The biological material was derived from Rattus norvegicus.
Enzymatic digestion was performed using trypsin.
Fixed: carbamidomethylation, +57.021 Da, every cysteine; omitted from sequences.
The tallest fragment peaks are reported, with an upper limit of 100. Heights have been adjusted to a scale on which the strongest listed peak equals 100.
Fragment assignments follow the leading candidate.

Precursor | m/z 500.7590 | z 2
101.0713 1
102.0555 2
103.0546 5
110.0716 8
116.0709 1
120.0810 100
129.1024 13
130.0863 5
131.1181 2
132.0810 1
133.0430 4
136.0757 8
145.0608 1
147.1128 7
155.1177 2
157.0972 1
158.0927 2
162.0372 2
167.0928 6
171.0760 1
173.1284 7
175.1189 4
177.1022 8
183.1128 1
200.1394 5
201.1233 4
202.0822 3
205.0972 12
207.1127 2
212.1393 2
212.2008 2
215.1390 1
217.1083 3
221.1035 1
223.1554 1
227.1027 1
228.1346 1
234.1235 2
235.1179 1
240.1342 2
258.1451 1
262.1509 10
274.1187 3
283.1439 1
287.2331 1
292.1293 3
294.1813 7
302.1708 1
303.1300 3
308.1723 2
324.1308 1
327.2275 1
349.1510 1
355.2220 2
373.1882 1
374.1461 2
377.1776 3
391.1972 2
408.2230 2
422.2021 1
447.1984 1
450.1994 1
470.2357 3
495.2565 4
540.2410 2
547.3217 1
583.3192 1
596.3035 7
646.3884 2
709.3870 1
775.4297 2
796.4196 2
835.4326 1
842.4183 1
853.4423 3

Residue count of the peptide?
9 amino acid residues.

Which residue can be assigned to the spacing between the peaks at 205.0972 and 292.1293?
Observed 87.0321, residue mass 87.0320, matched to serine (S).

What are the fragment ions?
120.0810: imm(F)
129.1024: y_1-H2O
130.0863: y_1-NH3
145.0608: internal GS
147.1128: y_1
173.1284: internal SL-CO
177.1022: a_2
183.1128: internal SL-H2O
201.1233: internal SL
202.0822: internal SN
205.0972: b_2
215.1390: internal LT
240.1342: internal GSL-H2O
258.1451: internal GSL
274.1187: b_3-H2O
292.1293: b_3
294.1813: y_2
302.1708: internal SLT
303.1300: internal TSN
349.1510: internal SNF
391.1972: y_3-NH3
408.2230: y_3
450.1994: internal TSNF
495.2565: y_4
596.3035: y_5
709.3870: y_6
796.4196: y_7
835.4326: y_8-H2O
853.4423: y_8

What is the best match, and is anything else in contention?
FGSLTSNFK
ID confidence: confident
Not ruled out: none

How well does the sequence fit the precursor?
The theoretical m/z is 500.7585, which gives an error of +0.9 ppm.

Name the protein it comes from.
Fibrinogen alpha chain (Fga, P06399), residues 468 to 476 (shared; other genes: 1).

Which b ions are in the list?
b2 and b3.

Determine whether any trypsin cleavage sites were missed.
Missed sites: 0.